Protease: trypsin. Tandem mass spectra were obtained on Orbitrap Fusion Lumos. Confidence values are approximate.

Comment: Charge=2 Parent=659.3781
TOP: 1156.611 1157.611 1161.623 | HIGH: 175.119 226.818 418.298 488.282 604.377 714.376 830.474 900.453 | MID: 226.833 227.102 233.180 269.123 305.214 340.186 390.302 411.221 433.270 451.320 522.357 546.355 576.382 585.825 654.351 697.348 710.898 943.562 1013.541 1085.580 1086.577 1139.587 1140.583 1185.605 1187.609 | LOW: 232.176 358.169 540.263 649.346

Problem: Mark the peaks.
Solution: y1 +R (175.119); y4 +LAE (488.282); y6 +PE (714.376); y7 +W (900.453); b1 +[TMTpro]-L (418.298); b2 +W (604.377); b4 +PE (830.474); b5 +L (943.562); y3-NH3 (358.169); y6-NH3 (697.348); a1 (390.302); a2 (576.382); internal PEL (340.186); internal PELA (411.221); internal PELAE (540.263); intact tag (305.214)

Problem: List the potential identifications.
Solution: {"[TMTpro]-LWPELAER": "very high"}

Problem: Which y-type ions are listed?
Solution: y1, y4, y6 and y7.

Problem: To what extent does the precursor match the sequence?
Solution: The calculated m/z comes out at 659.3779, for an error of +0.2 ppm.

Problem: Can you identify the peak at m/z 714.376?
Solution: m/z 714.376, ion y6, the last 6 residues (PELAER), charge 1+.